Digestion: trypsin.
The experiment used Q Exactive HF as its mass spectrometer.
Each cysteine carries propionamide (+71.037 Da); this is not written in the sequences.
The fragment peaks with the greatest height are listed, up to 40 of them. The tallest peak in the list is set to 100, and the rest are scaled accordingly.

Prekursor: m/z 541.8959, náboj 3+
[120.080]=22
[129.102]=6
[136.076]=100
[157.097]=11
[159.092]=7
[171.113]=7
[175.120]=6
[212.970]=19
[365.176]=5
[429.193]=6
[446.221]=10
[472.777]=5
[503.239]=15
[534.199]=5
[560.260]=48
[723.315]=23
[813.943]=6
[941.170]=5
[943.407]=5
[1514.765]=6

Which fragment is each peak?
175.120 = y1, 446.221 = y3, 503.239 = y4, 560.260 = y5, 723.315 = y6, 943.407 = y8, 534.199 = b4, 429.193 = y3-17, 120.080 = F immonium, 136.076 = Y immonium, 159.092 = W immonium

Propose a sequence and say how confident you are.
TMDWFGYYGGPCR (prob. 0.99)

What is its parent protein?
4-hydroxy-2-oxoglutarate aldolase, mitochondrial (HOGA1, Q0P5I5), residues 291 to 303.

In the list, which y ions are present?
y1, y3, y4, y5, y6 and y8.